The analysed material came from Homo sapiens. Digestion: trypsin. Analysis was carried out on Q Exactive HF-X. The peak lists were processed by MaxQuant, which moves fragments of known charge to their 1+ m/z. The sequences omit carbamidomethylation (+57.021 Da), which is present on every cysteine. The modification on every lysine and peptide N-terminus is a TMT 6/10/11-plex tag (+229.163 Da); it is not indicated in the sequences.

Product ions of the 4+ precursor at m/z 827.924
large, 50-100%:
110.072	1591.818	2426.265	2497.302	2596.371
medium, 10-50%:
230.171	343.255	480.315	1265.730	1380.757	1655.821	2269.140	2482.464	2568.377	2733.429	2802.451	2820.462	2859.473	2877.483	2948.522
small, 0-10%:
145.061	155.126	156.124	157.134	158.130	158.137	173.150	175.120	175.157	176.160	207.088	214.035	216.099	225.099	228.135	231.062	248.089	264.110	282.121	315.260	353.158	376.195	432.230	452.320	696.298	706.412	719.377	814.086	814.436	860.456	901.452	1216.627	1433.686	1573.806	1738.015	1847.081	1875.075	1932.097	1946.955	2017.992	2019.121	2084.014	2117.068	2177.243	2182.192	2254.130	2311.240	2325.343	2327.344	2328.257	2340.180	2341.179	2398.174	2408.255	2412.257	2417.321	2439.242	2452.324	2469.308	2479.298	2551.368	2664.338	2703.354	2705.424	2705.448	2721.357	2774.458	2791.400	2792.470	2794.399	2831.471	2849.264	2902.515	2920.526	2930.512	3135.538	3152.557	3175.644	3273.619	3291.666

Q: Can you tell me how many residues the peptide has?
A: 24 residues.

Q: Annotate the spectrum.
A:
2426.265 → b_15
2497.302 → b_16
2596.371 → b_17
110.072 → imm. H
2859.473 → b_20-H2O
2877.483 → b_20
230.171 → intact tag
1380.757 → b_8
2948.522 → b_21
2568.377 → a_17
343.255 → b_1
480.315 → b_2
2802.451 → b_19-H2O
2733.429 → b_18
2820.462 → b_19
1265.730 → b_7
1875.075 → b_10
2469.308 → a_16
3175.644 → b_23
248.089 → y_2
315.260 → a_1
216.099 → int. SGA
225.099 → int. HS
2311.240 → b_14
353.158 → int. HSGA
2408.255 → b_15-H2O
282.121 → int. HGS
452.320 → a_2
2479.298 → b_16-H2O
231.062 → y_2-NH3
2930.512 → b_21-H2O
2920.526 → a_21
2792.470 → a_19
1847.081 → a_10
207.088 → int. HS-H2O
264.110 → int. HGS-H2O
228.135 → int. LN
1932.097 → b_11
2182.192 → b_13
2705.424 → a_18
901.452 → int. PESKDD
696.298 → y_7-NH3
1738.015 → b_9
706.412 → b_4
145.061 → int. GS
2019.121 → b_12

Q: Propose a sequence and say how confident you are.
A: LHPESKDDKHGSYEDAVHSGALND
Probability correct: 0.99
Could also be: -

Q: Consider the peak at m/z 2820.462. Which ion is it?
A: The peak at m/z 2820.462 is assigned to b_19, which represents the first 19 residues (LHPESKDDKHGSYEDAVHS), charge 1+.